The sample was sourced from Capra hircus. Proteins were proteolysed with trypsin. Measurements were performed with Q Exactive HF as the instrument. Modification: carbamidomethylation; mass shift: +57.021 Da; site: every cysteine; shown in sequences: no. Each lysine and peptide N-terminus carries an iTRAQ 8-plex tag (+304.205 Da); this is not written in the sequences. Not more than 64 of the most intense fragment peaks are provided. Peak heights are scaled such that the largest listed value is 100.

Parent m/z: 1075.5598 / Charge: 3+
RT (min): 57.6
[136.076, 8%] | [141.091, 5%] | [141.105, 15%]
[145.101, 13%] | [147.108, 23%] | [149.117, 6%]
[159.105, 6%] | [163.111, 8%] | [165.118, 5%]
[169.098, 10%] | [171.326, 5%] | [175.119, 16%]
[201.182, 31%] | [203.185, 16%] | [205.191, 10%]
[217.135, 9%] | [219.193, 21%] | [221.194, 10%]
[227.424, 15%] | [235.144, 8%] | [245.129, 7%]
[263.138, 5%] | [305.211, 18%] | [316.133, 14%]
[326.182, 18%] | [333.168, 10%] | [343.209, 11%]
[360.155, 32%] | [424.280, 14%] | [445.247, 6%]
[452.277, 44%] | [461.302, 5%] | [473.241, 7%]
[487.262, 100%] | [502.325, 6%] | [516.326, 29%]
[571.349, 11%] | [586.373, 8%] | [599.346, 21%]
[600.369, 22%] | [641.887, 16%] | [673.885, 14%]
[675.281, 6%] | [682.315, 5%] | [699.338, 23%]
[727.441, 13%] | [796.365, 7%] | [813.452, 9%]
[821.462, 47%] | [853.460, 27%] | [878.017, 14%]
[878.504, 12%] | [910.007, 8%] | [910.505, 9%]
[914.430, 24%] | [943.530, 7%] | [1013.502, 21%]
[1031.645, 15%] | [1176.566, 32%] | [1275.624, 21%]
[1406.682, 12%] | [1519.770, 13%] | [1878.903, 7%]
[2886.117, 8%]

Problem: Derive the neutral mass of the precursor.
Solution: Taking the proton mass 1.00728 off the m/z and then multiplying by 3 gives 3223.658 Da.

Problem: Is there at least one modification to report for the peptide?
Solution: Yes, it carries oxidation on M6.

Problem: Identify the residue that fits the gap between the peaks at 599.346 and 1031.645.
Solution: Observed 432.299, residue mass 432.300, matched to lysine (K) with an iTRAQ 8-plex tag.

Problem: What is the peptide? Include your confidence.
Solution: FFKPAM(ox)PFDLMVYVTNPDGSPAR (confidence 99%)

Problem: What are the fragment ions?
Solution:
136.076	immonium Y
169.098	PA internal
175.119	y1
217.135	PF-CO internal
235.144	VY-CO internal
245.129	PF internal
263.138	VY internal
305.211	intact tag
316.133	PAM(ox) internal
326.182	y3-NH3
343.209	y3
360.155	PFD internal
424.280	a1
452.277	b1
473.241	PFDL internal
487.262	y5
516.326	b3^2
571.349	a2
599.346	b2
600.369	b5^2
673.885	b6^2
675.281	PAM(ox)PFD internal
682.315	y7-NH3
699.338	y7
796.365	y8-NH3
853.460	b9^2
910.007	b10^2
910.505	b10^2 13C
914.430	y9
1013.502	y10
1031.645	b3
1176.566	y11
1275.624	y12
1406.682	y13
1519.770	y14
1878.903	y17

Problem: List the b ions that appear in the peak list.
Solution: b1, b2, b3, b5, b6, b9 and b10.

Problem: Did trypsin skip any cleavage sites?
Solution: Missed sites: 0.

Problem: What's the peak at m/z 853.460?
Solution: Peak m/z 853.460 -> b9^2: the first 9 residues (FFKPAMPFD), charge 2+.